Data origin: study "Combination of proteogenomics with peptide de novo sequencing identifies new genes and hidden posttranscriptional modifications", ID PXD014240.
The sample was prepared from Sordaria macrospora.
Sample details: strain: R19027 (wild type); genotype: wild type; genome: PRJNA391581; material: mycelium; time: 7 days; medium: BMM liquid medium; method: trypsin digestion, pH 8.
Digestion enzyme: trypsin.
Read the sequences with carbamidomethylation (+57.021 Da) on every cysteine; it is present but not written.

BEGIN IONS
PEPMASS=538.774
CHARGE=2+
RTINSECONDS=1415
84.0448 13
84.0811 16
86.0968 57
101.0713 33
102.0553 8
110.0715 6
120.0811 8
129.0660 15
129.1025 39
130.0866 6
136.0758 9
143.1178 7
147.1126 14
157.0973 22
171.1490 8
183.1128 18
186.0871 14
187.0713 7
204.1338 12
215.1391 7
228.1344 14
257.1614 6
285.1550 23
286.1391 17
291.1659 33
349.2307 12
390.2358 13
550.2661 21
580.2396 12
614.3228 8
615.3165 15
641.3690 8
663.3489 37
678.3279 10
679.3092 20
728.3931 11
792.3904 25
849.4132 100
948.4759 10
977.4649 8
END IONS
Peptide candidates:
  GAVGELCVSGK (0.99)
PTMs: only the fixed ones | Elemental formula: C44H77N13O16S | Matched intensity: 75% | Bonds covered: 9 of 10 | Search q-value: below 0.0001 | From protein: Carrier domain-containing protein (SMACR_07745, A0A8S8ZP87) | Position in protein: 3183-3193 | Protein's organism: Sordaria macrospora | Stretches of unproven order: G1-A2
What each peak is:
147.1126 y1
204.1338 y2
291.1659 y3
390.2358 y4
550.2661 y5
663.3489 y6
792.3904 y7
849.4132 y8
948.4759 y9
129.0660 b2
228.1344 b3
285.1550 b4
129.1025 y1-H2O
130.0866 y1-NH3
101.0713 a2
257.1614 a4
157.0973 VG internal
187.0713 GE internal
286.1391 VGE internal
84.0448 imm. E-H2O
84.0811 imm. K-NH3
86.0968 imm. L/I
102.0553 imm. E